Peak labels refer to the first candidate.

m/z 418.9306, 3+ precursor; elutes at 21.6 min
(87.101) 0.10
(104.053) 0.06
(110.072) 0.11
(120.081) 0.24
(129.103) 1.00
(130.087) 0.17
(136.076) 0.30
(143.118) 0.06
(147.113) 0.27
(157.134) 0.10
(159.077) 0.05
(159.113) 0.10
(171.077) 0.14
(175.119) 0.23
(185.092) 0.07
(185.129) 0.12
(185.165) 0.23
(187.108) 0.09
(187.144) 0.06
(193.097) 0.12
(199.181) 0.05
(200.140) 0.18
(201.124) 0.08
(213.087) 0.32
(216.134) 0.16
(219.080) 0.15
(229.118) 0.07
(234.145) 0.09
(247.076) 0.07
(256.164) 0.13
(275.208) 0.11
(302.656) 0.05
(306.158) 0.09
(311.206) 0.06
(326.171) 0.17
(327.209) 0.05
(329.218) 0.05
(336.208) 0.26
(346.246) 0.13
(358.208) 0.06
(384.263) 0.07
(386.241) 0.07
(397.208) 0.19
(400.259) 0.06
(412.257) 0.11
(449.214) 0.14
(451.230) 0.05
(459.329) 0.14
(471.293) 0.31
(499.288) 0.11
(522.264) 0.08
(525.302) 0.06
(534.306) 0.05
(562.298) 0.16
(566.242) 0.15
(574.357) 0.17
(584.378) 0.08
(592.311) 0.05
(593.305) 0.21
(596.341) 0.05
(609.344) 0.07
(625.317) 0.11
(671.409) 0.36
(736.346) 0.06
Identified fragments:
mz,ion
129.10,y1-H2O
130.09,y1-NH3
147.11,y1
216.13,b2
256.16,int(IAA)
275.21,y2
311.21,b3-H2O
326.17,int(LPD)
329.22,b3
336.21,y6++
346.25,y3
384.26,int(KIAA)
397.21,int(ALPD)
400.26,b4
459.33,y4
471.29,b5
525.30,int(PDIAK)
574.36,y5
584.38,b6
671.41,y6
Putative IDs: {"SKIAALPDIAKK": "99%"}
Modified residues: none
Elemental formula: C57H103N15O16
Calculated mass: 1253.7707 Da
Error: -0.6 ppm
Bond coverage: 10 of 11
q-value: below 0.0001
Protein: 60S ribosomal protein L7a (EmuJ_000887400, A0A068YD67)
Position in protein: 36-47
Observed mass: 1253.770 Da
Residues whose order the peaks leave open: S1-K2

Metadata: The sample originates from Echinococcus multilocularis. The study characterises the proteome of in vitro grown Echinococcus multilocularis metacestodes, comparing vesicle tissue, vesicle fluid and conditioned culture medium, plus vesicle fluid from infected mice, and uses targeted proteomics to follow uptake of HA-tagged antigen B subunits. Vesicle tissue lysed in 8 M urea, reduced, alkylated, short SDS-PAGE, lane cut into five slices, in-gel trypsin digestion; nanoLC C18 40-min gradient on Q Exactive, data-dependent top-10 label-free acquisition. Cleaved with trypsin. Fragmentation method: HCD.